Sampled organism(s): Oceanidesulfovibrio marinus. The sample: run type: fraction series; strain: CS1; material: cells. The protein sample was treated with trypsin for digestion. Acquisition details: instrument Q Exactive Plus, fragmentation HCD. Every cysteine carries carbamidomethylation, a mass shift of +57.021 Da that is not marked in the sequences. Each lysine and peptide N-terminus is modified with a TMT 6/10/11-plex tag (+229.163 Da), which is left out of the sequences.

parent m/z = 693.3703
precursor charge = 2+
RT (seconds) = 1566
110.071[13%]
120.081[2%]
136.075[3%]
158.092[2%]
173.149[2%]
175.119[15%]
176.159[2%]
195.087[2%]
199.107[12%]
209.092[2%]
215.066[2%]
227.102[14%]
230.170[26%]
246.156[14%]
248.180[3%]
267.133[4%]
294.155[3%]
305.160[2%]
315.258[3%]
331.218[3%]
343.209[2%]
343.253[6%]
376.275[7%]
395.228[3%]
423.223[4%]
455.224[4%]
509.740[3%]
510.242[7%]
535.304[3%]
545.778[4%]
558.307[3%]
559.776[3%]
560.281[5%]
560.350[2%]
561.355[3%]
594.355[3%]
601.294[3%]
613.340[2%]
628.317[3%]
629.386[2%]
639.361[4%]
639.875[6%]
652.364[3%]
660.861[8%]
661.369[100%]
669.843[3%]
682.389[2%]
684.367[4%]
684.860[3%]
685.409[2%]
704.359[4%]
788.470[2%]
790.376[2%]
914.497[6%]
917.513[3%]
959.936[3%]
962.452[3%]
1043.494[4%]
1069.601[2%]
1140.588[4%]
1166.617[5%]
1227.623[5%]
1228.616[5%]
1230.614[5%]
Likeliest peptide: LSGGCPLPEAR, probability 0.90
Mods: only the fixed ones | Calculated monoisotopic mass: 1384.7336 Da | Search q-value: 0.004 | Protein match: tRNA dimethylallyltransferase (miaA, A0ABX6NAD7) | Protein's organism: Oceanidesulfovibrio marinus | Observed mass: 1384.726 Da
Fragment annotation: 230.17 (intact tag); 175.12 (y1); 246.16 (y2); 343.25 (b1); 914.50 (b7); 1043.49 (y10); 704.36 (b5); 684.37 (p-H2O++); 1140.59 (b9); 455.22 (y4-NH3); 315.26 (a1); 684.86 (p-NH3++); 158.09 (y1-NH3); 682.39 (y6)